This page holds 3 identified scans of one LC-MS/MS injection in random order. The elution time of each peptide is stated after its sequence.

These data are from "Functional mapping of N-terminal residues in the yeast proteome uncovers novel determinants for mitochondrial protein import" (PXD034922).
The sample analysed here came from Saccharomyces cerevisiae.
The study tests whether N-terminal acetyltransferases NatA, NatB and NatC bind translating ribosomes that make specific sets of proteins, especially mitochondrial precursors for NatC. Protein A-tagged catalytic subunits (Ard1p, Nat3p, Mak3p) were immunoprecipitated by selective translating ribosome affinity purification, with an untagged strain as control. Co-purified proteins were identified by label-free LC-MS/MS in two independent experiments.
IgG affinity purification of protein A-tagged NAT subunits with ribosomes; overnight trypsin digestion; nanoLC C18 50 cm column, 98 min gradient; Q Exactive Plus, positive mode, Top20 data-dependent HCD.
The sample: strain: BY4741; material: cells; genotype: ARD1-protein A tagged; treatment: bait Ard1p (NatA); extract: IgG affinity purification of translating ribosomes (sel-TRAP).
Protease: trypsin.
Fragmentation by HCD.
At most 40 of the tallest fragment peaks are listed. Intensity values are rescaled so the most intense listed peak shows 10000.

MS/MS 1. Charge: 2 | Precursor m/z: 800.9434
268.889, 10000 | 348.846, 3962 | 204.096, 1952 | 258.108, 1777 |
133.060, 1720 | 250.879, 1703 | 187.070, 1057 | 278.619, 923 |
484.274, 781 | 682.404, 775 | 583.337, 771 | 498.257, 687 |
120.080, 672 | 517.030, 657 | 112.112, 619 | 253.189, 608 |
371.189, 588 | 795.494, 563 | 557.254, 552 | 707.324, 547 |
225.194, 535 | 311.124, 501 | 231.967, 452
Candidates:
1. GEALLVVLVSSVTEAN 99%
Marked peaks:
y(1) 133.060
b(2) 187.070
y(2) 204.096
b(3) 258.108
b(4) 371.189
b(5) 484.274
b(6) 583.337
b(7) 682.404
y(7) 707.324
b(8) 795.494
Eluted at 97.5 min

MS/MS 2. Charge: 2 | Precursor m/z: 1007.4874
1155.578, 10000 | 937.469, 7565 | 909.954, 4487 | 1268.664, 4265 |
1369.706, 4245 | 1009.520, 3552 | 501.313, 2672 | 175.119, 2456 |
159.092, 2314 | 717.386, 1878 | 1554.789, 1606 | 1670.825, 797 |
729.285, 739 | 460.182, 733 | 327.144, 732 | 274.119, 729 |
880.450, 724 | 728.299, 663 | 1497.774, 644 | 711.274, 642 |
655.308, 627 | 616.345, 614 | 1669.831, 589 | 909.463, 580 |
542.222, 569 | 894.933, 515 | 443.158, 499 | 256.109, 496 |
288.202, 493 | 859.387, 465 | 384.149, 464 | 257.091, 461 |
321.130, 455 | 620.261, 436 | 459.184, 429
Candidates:
1. WSADGQTLFAGYTDNVIR 99%
Marked peaks:
Imm-W 159.092
y(1) 175.119
b(2)-H2O 256.109
b(2) 274.119
y(2) 288.202
b(3)-H2O 327.144
b(4) 460.182
y(4) 501.313
y(5) 616.345
y(6) 717.386
b(7)-H2O 728.299
b(7)-NH3 729.285
b(8) 859.387
y(7) 880.450
y(8) 937.469
y(10) 1155.578
y(11) 1268.664
y(12) 1369.706
y(13) 1497.774
y(14) 1554.789
y(15) 1669.831
y(15) M+1 1670.825
Eluted at 65.8 min

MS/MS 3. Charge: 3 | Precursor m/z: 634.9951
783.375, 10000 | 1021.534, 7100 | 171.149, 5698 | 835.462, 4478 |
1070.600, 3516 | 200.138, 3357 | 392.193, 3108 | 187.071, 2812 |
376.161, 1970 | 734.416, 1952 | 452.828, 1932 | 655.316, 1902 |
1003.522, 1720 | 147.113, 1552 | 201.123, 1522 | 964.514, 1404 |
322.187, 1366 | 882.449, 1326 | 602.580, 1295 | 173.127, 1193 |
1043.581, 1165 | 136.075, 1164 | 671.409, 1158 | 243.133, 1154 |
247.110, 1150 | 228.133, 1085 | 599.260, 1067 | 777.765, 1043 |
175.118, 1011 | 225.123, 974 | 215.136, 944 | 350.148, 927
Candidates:
1. IAHGFEQVGETVNNFIK 99%
Marked peaks:
y(1) 147.113
internal-TV-CO 173.127
internal-GE 187.071
internal-QV-CO 200.138
internal-TV 201.123
internal-QV 228.133
b(3) 322.187
internal-NNF 376.161
b(7) 2+ 392.193
b(6) 655.316
y(6) 734.416
b(7) 783.375
y(7) 835.462
b(8) 882.449
y(8) 964.514
y(9)-H2O 1003.522
y(9) 1021.534
Eluted at 54.1 min